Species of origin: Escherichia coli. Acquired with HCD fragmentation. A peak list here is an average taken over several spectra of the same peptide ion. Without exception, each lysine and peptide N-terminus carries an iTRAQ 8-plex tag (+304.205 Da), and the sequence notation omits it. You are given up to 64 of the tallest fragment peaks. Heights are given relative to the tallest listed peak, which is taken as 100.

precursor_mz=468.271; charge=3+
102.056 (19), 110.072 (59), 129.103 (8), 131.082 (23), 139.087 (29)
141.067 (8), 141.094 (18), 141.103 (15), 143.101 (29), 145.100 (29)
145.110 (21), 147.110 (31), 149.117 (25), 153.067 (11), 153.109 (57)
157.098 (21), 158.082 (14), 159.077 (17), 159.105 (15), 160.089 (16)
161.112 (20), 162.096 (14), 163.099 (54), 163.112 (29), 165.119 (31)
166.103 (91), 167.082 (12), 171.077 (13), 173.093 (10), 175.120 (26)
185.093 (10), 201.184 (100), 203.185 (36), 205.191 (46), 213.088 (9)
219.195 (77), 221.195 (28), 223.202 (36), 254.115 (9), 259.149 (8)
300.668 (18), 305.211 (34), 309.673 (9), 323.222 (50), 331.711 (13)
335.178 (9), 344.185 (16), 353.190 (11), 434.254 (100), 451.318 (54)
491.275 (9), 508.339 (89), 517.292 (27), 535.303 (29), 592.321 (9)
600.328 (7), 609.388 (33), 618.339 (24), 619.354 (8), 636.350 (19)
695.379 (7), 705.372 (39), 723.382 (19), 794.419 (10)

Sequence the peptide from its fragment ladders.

The precursor's neutral mass is 1401.791 Da, given m/z 468.271 and charge 3+.

The y series is read from the C-terminus and starts from water plus a proton (19.018):
y1 451.318: +432.300 = K(+304.21)
y2 508.339: +57.021 = G
y3 609.388: +101.049 = T
Subtracting the last y ion from MH+: 793.41 = unidentified residues

For the b series, read from the N-terminus and start from a proton (1.007):
b1 434.254: +433.247 = E with the terminal +304.21
b2 535.303: +101.049 = T
b3 636.350: +101.047 = T
b4 723.382: +87.032 = S
b5 794.419: +71.037 = A
Whole peptide (MH+, less water) minus the last b ion: 590.37 = unidentified residues

The peptide ETTSATGK is the match, with a theoretical mass of 1401.792 Da.

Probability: 99%
Peak identities: 434.254 = b1, 508.339 = y2, 451.318 = y1, 705.372 = b4-18, 305.211 = tag ion, 609.388 = y3, 535.303 = b2, 517.292 = b2-18, 618.339 = b3-18, 723.382 = b4, 636.350 = b3, 102.056 = imm(E), 331.711 = y4-18^2+, 794.419 = b5, 695.379 = a4